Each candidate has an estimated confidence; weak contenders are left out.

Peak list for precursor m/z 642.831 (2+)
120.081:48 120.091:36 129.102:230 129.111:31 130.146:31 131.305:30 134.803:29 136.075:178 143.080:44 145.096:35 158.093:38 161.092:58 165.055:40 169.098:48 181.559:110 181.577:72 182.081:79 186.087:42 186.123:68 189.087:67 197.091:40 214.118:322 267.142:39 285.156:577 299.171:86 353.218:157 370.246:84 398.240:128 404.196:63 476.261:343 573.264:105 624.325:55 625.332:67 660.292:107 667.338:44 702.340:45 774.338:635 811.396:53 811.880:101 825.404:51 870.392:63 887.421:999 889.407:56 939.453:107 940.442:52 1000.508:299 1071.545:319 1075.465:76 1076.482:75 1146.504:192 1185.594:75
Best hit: VNAIINSGPRED (0.99)
Molecular formula: C53H89N17O20; Calculated monoisotopic mass: 1283.6470 Da; Cleavages seen: 7 of 11; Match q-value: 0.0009; Organism: Homo sapiens; Order taken from the database: G8-D12
Peak assignments:
573.26 y5
660.29 y6
774.34 y7
887.42 y8
1000.51 y9
1071.55 y10
1185.59 y11
214.12 b2
285.16 b3
398.24 b4
870.39 y8-NH3
197.09 b2-NH3
267.14 b3-H2O
186.12 a2
370.25 a4
158.09 int NA-CO
186.09 int NA
299.17 int NAI

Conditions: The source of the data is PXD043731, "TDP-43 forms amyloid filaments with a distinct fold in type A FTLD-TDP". Source organism: Homo sapiens. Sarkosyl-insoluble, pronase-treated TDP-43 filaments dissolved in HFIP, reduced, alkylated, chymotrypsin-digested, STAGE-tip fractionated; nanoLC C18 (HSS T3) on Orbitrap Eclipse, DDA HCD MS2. Protease used: chymotrypsin. Fragmentation was carried out by HCD, with Orbitrap Eclipse as the instrument.